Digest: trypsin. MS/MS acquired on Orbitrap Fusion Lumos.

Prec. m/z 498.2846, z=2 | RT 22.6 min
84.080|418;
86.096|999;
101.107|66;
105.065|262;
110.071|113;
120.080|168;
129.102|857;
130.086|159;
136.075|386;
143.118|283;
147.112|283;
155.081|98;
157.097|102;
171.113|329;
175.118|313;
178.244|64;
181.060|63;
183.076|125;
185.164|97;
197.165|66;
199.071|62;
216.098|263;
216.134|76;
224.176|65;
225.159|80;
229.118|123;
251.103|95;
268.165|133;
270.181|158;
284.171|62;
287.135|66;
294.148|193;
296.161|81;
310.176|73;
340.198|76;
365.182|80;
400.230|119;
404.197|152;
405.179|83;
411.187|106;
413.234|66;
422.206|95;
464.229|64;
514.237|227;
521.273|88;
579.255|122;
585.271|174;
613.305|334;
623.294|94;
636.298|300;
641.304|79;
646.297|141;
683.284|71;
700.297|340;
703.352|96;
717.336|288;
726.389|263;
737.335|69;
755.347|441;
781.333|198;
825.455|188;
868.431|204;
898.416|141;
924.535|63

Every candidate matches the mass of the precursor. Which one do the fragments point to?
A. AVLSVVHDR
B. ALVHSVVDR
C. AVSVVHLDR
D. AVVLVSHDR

Choice D, AVVLVSHDR.

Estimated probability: 99%
Interpreted peaks:
y1 175.12
y4 514.24
y5 613.31
y6 726.39
y7 825.46
y7^2 413.23
b2 171.11
b3 270.18
a2 143.12
Imm-L/I 86.10
Imm-H 110.07